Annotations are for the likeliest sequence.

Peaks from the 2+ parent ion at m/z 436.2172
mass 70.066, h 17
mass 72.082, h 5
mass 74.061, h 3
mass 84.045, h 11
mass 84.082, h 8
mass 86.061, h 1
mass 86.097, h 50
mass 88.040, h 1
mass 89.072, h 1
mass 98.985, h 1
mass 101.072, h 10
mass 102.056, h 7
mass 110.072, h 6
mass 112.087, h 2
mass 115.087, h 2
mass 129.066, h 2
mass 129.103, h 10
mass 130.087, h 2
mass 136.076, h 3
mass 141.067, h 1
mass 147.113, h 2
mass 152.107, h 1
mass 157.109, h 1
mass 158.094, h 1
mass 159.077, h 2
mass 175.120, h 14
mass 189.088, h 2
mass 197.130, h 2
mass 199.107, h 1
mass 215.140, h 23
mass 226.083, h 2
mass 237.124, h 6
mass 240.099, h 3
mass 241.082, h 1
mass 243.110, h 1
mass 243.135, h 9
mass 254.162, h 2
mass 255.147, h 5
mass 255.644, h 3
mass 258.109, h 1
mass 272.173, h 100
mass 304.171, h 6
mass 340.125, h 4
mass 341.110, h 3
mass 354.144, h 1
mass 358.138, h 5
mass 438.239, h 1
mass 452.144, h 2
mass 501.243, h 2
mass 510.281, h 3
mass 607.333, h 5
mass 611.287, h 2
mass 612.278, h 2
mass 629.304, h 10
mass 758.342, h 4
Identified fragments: 272.173 y2; 86.097 imm. L/I; 215.140 a2; 70.066 imm. P; 175.120 y1; 84.045 imm. E-H2O; 101.072 imm. Q; 629.304 y5; 243.135 b2; 102.056 imm. E; 358.138 int QND; 255.147 y2-NH3; 758.342 y6; 240.099 int EQ-H2O; 501.243 y4; 254.162 y2-H2O; 112.087 imm. R-NH3; 612.278 y5-NH3; 611.287 y5-H2O; 88.040 imm. D; 258.109 int EQ; 158.094 y1-NH3; 243.110 int QN; 157.109 y1-H2O
Candidate sequences:
1. LEQNDPR 99%
PTMs: none
Elemental formula: C35H58N12O14
Theoretical neutral mass: 870.4195 Da
Share of listed intensity explained: 76%
Cleavages seen: 5 of 6
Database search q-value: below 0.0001
Neutral mass: 870.420 Da

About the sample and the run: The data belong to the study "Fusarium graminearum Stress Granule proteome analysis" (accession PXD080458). The sample analysed here came from Fusarium graminearum. Conditions of this sample: extract: stress granule-enriched fraction. Digestion enzyme: trypsin. Acquisition was done on Q Exactive.